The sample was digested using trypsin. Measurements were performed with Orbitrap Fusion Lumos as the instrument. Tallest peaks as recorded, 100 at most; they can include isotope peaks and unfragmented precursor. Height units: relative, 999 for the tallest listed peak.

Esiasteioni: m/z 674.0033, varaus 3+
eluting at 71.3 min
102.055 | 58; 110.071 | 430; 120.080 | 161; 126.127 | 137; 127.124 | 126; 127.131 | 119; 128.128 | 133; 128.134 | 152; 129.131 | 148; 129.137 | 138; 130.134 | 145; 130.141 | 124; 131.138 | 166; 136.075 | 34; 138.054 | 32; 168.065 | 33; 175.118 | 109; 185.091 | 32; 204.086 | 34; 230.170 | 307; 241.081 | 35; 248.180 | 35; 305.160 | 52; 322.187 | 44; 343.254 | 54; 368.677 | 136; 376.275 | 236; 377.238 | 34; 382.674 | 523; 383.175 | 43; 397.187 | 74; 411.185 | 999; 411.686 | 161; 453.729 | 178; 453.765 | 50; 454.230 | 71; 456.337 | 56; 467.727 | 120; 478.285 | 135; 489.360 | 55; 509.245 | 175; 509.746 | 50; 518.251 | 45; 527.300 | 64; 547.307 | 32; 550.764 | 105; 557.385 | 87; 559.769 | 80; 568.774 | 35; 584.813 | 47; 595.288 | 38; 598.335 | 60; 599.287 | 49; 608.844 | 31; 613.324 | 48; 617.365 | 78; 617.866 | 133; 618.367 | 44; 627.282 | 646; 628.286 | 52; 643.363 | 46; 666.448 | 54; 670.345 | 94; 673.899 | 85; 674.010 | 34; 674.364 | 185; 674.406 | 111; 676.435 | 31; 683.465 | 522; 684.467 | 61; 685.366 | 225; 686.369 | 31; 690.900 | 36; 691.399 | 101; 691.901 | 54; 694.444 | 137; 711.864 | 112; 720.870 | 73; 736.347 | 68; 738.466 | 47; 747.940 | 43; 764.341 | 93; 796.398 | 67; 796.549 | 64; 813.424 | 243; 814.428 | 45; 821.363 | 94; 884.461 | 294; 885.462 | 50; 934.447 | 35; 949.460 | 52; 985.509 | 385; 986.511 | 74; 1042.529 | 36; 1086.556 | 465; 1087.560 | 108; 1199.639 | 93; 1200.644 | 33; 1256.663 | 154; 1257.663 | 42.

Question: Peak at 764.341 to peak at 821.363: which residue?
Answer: A residue mass of 57.021, that of glycine (G), matches the observed gap of 57.022.

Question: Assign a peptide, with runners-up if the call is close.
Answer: [+229.1629]-FTC[+45.9877]HGLTTAQSYIFR - 99%

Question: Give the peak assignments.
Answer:
175.118 → y(1)
322.187 → y(2)
598.335 → y(4)
685.366 → y(5)
813.424 → y(6)
884.461 → y(7)
985.509 → y(8)
1086.556 → y(9)
1199.639 → y(10)
1256.663 → y(11)
377.238 → b(1)
478.285 → b(2)
627.282 → b(3)
764.341 → b(4)
382.674 → b(4)²⁺
821.363 → b(5)
411.185 → b(5)²⁺
934.447 → b(6)
467.727 → b(6)²⁺
518.251 → b(7)²⁺
568.774 → b(8)²⁺
305.160 → y(2)-NH3
796.398 → y(6)-NH3
509.245 → b(7)-H2O²⁺
559.769 → b(8)-H2O²⁺
595.288 → b(9)-H2O²⁺
599.287 → a(3)
736.347 → a(4)
110.071 → immonium H
120.080 → immonium F
136.075 → immonium Y
230.170 → whole tag
126.127 → reporter ion
127.124 → reporter ion
127.131 → reporter ion
128.128 → reporter ion
128.134 → reporter ion
129.131 → reporter ion
129.137 → reporter ion
130.134 → reporter ion
130.141 → reporter ion
131.138 → reporter ion
383.175 → b(4)²⁺ 13C
411.686 → b(5)²⁺ 13C
509.746 → b(7)-H2O²⁺ 13C
628.286 → b(3) 13C
686.369 → y(5) 13C
814.428 → y(6) 13C
885.462 → y(7) 13C
986.511 → y(8) 13C
1087.560 → y(9) 13C
1200.644 → y(10) 13C
1257.663 → y(11) 13C

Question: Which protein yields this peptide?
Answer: Myomesin-1 (Myom1, Q62234), residues 776 to 790.

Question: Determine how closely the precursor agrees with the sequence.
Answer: The theoretical m/z is 674.0043, which gives an error of -1.4 ppm.